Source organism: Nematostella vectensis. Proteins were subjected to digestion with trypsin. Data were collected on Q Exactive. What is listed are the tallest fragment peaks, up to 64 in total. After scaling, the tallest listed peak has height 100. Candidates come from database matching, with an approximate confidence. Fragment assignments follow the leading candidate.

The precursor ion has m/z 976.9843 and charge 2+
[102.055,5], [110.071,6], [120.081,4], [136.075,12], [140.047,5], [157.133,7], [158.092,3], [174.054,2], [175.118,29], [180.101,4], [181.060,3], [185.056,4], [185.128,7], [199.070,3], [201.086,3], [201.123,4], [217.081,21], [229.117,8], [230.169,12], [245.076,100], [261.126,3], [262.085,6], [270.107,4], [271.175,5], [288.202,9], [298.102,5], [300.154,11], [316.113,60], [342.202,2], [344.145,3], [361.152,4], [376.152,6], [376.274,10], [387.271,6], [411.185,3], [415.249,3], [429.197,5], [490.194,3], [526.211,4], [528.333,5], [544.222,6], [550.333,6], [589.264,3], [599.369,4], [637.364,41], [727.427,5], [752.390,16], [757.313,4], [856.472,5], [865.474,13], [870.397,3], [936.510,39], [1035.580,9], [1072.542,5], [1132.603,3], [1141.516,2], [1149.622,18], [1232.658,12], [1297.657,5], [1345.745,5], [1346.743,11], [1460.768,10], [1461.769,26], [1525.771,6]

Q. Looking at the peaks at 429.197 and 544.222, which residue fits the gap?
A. It works out to 115.025, which fits aspartate (D) (residue mass 115.027).

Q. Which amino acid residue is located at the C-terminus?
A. R (arginine).

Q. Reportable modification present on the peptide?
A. Yes, specifically oxidation on M7.

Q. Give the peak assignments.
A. 175.118 y1 +R | 288.202 y2 +I | 387.271 y3 +V | 550.333 y4 +Y | 637.364 y5 +S | 752.390 y6 +D | 865.474 y7 +L | 936.510 y8 +A | 1035.580 y9 +V | 1149.622 y10 +N | 245.076 b2 +DE | 316.113 b3 +A | 429.197 b4 +I | 544.222 b5 +D | 158.092 y1-NH3 | 271.175 y2-NH3 | 1132.603 y10-NH3 | 1232.658 y11-CH4SO | 1345.745 y12-CH4SO | 1460.768 y13-CH4SO | 298.102 b3-H2O | 411.185 b4-H2O | 526.211 b5-H2O | 217.081 a2 | 157.133 AI-CO internal | 185.128 AI internal | 201.086 EA internal | 201.123 ID-CO internal | 229.117 ID internal | 261.126 LM[+15.9949] internal | 262.085 M[+15.9949]N internal | 300.154 AID internal | 342.202 IDL internal | 361.152 M[+15.9949]NV internal | 376.152 DLM[+15.9949] internal | 490.194 DLM[+15.9949]N internal | 102.055 imm(E) | 136.075 imm(Y)

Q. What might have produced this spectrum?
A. {"DEAIDLM[+15.9949]NVALDSYVIR": "firm, 99%"}